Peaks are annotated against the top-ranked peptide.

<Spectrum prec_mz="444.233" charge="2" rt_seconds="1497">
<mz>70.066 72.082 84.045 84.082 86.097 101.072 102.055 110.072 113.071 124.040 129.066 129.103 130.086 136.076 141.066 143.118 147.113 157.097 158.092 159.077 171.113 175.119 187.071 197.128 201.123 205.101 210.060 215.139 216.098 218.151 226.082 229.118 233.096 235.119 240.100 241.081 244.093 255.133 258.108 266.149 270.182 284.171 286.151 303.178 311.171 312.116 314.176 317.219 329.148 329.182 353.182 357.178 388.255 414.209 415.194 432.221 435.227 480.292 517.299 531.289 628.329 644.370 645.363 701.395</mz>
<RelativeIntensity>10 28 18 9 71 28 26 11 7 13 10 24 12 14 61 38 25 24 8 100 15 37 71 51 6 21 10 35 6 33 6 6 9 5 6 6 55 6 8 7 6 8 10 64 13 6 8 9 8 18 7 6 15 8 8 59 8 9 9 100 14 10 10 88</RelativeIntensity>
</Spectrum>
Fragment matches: 72.082 imm(V), 84.045 imm(E-H2O), 86.097 imm(L/I), 101.072 imm(Q), 102.055 imm(E), 143.118 int GL-CO, 158.092 y1-NH3, 159.077 a2, 171.113 int GL, 175.119 y1, 187.071 b2, 201.123 int VE-CO, 216.098 a3, 226.082 b3-H2O, 229.118 int VE, 240.100 int EQ-H2O, 244.093 b3, 258.108 int EQ, 266.149 y4 2+, 270.182 int GLV, 286.151 y2-NH3, 303.178 y2, 314.176 y5-NH3 2+, 329.182 a4, 357.178 b4, 414.209 y3-H2O, 415.194 y3-NH3, 432.221 y3, 435.227 p-H2O 2+, 531.289 y4, 644.370 y5, 701.395 y6
Best match: GEGLVEQR
Match probability: 0.99
Modified residues: none
Monoisotopic mass: 886.4508 Da
Intensity explained: 65%
Backbone bonds with an ion: 6 of 7
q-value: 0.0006
From protein: NADH dehydrogenase [ubiquinone] 1 beta subcomplex subunit 10 (ndub-10, Q93831)
Residues: 2-9
Species: Caenorhabditis elegans
Neutral mass: 886.451 Da

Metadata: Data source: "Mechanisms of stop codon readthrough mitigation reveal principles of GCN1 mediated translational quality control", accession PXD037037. Species in the dataset: Caenorhabditis elegans and Homo sapiens. The enzyme used for digestion was trypsin. Mass spectrometer Q Exactive HF, fragmentation HCD.